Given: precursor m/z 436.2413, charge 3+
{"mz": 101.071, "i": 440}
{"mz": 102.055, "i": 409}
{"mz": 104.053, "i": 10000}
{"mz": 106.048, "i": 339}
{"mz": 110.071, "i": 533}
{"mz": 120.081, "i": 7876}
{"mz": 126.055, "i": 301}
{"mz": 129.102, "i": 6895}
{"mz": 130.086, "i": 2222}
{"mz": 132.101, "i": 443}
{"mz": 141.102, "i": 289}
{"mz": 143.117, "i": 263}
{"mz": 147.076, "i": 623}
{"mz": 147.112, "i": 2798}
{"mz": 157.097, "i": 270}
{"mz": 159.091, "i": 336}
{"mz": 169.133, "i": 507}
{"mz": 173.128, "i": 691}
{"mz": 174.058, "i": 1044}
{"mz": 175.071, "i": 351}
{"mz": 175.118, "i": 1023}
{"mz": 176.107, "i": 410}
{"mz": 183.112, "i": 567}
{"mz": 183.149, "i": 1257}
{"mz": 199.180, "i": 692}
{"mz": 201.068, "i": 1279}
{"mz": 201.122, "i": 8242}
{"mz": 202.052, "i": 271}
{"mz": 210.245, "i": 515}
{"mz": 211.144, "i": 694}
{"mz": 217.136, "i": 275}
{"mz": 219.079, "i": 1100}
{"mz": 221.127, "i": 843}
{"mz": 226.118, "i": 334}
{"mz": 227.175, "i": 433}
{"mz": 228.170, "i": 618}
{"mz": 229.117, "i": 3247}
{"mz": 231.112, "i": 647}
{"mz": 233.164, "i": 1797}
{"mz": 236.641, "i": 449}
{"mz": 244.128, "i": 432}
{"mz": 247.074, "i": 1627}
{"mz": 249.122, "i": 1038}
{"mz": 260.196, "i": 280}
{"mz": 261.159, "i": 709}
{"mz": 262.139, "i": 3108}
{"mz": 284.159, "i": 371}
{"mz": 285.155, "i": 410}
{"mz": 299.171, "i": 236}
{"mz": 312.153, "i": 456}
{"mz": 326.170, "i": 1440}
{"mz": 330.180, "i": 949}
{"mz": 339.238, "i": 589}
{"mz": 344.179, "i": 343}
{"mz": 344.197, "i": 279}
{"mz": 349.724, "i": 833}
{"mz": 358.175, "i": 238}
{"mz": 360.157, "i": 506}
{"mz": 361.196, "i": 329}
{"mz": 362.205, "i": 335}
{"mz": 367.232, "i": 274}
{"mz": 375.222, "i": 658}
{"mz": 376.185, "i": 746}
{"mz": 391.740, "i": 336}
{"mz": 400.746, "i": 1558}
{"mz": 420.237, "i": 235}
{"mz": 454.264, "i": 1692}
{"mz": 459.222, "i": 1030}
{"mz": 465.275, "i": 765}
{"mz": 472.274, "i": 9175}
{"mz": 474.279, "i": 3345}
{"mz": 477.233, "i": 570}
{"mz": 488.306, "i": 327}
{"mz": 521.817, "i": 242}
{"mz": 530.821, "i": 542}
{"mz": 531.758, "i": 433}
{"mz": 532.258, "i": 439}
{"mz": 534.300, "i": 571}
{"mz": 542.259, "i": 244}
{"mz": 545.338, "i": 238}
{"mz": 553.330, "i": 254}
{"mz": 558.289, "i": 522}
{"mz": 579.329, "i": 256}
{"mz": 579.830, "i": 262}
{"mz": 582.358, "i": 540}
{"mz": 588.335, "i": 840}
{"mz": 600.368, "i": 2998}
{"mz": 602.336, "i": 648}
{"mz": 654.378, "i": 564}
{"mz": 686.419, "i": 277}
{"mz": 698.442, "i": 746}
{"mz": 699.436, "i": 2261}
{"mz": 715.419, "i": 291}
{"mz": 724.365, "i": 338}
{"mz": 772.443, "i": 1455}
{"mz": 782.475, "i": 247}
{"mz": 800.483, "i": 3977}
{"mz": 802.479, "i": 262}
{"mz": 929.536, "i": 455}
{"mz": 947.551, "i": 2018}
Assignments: 104.05 imm(M); 472.27 y4; 201.12 TV internal; 120.08 imm(F); 129.10 y1-18; 800.48 y7; 474.28 y8^2; 229.12 DL internal; 262.14 y2; 600.37 y5; 147.11 y1; 699.44 y6; 130.09 y1-17; 947.55 y8; 233.16 LF-28 internal; 454.26 y4-18; 247.07 b2; 400.75 y7^2; 326.17 PID internal; 183.15 PI-28 internal; 219.08 a2; 249.12 FT internal; 221.13 FT-28 internal; 588.34 y10^2; 465.28 y8-18^2; 376.19 DLF internal; 261.16 LF internal; 211.14 PI internal; 173.13 TV-28 internal; 375.22 y3; 231.11 FT-18 internal; 228.17 VK internal; 339.24 KPI internal; 477.23 DLFT internal; 183.11 TV-18 internal; 530.82 y9^2; 582.36 y5-18; 360.16 b3; 929.54 y8-18; 236.64 y4^2; 244.13 y2-18; 391.74 y7-18^2; 362.21 LFT internal; 344.20 LFT-18 internal; 579.83 y10-18^2 M+1; 579.33 y10-18^2; 782.48 y7-18; 521.82 y9-18^2
ID: MDLFTVKPIDK (confidence 0.99)
Modified residues: none
Formula: C60H99N13O17S
Theoretical neutral mass: 1305.7003 Da
Mass error: +1.4 ppm
Explained intensity: 79%
From protein: transketolase (LOC116305455, A0A6P8IW28)
Residues: 536-546

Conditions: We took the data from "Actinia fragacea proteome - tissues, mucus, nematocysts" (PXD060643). The sample derives from Actinia fragacea. Peptides were produced with trypsin as the protease. The experiment used Q Exactive HF as its mass spectrometer.